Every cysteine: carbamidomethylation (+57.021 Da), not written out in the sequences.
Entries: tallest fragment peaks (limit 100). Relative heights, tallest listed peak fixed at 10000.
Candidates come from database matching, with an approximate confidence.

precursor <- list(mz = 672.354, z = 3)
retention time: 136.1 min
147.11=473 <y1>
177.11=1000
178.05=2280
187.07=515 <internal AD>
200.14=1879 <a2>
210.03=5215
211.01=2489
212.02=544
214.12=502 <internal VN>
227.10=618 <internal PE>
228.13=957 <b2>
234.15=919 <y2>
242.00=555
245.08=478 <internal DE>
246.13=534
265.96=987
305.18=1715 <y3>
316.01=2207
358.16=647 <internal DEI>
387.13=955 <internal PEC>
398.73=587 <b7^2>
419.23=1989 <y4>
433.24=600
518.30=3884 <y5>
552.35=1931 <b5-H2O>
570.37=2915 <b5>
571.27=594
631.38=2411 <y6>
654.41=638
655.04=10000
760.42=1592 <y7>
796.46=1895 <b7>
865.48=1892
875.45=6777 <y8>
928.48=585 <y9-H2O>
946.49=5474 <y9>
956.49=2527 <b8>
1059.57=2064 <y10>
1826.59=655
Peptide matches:
1) NLKTLPECLADEIVNASK (0.99)
Modified residues: only the fixed ones; Bond coverage: 13 of 17; Neutral mass: 2014.040 Da; Order not fixed by the main ion series: N1-L2, K3-L5, P6-E7

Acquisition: Organisms in this study: Leishmania tarentolae and Trypanosoma cruzi strain CL Brener. The proteins were cleaved with trypsin. Source instrument: Q Exactive.